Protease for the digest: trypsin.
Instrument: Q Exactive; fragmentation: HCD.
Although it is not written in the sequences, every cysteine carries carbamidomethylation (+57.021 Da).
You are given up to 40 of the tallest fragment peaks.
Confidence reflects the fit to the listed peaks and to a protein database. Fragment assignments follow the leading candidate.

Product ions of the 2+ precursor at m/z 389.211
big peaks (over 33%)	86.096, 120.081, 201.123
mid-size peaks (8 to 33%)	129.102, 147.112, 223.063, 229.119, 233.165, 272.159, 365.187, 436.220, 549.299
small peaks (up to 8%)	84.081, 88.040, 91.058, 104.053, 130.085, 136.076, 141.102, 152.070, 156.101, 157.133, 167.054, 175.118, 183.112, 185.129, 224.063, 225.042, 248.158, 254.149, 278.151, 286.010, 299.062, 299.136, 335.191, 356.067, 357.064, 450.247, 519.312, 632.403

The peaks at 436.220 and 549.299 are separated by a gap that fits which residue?
The gap comes to 113.079. The residue that fits is leucine or isoleucine (L/I), residue mass 113.084.

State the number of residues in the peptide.
7 residues in total.

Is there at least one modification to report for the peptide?
None.

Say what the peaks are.
147.112 -> y1 +K, 278.151 -> y2 +M, 365.187 -> y3 +S, 436.220 -> y4 +A, 549.299 -> y5 +L, 229.119 -> b2 +DI, 129.102 -> y1-H2O, 130.085 -> y1-NH3, 88.040 -> a1, 201.123 -> a2, 157.133 -> int LA-CO, 185.129 -> int LA, 254.149 -> int LAS-H2O, 272.159 -> int LAS, 84.081 -> imm K-NH3, 86.096 -> imm L/I, 104.053 -> imm M

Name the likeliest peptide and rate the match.
DILASMK, confident, 99%

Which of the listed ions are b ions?
b2.

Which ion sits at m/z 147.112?
The peak at m/z 147.112 is y1: the last residue (K), charge 1+.

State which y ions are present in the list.
y1, y2, y3, y4 and y5.